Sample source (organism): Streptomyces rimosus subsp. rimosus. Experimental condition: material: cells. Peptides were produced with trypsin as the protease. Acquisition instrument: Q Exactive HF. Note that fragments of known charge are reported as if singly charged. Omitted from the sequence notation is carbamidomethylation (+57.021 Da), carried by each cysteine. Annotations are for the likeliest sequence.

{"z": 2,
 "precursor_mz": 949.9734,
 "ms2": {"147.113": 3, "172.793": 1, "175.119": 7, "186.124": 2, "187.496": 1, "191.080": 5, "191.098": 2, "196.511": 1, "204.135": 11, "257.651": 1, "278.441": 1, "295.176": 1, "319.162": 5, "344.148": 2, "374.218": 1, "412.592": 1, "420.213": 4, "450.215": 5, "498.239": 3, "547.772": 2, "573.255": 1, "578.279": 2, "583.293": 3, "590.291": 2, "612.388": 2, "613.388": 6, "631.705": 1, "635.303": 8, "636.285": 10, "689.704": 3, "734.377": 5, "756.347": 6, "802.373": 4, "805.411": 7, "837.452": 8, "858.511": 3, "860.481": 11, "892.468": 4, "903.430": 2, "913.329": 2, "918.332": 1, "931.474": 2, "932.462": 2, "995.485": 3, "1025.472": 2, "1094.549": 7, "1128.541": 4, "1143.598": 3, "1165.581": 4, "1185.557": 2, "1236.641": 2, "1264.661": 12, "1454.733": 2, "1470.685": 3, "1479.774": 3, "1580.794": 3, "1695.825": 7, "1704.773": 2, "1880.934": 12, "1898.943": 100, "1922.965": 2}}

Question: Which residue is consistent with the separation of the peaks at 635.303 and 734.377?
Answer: Gap 99.074: valine (V), residue mass 99.068.

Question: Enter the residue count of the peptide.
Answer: 20 residues in total.

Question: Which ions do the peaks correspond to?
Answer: y1 at 147.11 | y2-H2O at 186.12 | y2 at 204.14 | y3 at 319.16 | y4 at 420.21 | b10++ at 498.24 | b11++ at 547.77 | y6 at 578.28 | b12++ at 583.29 | y7 at 635.30 | y8 at 734.38 | b7 at 756.35 | y9 at 805.41 | y19++ at 892.47 | b10 at 995.49 | b11 at 1094.55 | y13 at 1143.60 | b12 at 1165.58 | b13 at 1264.66 | b17 at 1580.79 | b18 at 1695.83 | precursor at 1898.94

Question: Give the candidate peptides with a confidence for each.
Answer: DRMPAGQPAAVAVGSATDGK - 99%